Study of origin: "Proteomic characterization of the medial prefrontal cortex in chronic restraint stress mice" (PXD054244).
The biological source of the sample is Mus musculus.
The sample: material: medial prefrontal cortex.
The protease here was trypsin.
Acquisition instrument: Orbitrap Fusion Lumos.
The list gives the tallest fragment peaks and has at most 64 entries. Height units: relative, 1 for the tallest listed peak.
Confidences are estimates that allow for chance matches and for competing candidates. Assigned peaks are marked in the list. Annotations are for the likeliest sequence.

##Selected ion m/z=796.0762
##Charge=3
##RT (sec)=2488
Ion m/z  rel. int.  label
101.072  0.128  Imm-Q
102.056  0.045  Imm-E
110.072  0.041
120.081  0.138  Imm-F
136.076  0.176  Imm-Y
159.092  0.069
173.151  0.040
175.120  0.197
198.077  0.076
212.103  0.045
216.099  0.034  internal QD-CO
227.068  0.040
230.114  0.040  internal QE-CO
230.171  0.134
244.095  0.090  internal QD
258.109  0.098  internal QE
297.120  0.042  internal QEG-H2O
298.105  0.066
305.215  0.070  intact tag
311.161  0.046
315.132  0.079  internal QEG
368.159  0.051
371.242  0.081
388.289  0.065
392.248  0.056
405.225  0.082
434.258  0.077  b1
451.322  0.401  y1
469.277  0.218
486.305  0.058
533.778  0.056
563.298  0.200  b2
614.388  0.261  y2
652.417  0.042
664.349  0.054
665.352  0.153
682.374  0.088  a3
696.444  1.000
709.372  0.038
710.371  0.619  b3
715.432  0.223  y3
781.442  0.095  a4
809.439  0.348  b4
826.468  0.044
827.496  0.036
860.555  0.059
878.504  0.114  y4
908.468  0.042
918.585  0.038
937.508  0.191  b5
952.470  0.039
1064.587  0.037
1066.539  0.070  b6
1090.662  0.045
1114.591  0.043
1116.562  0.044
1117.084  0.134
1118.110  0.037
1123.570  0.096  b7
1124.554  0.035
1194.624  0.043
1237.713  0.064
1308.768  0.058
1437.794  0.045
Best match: [TMTpro]-EEFVQEGAQDAYTYK[TMTpro]
ID confidence: 0.99
Modifications: a TMTpro tag on the N-terminus and a TMTpro tag on K15
Formula: C95[13C]14H162N20[15N]4O35
Share of listed intensity explained: 51%
From protein: Vesicular glutamate transporter 2 (Slc17a6, Q8BLE7)
Position in protein: 562-576
Protein's organism: Mus musculus
Residues whose order the peaks leave open: A8-A11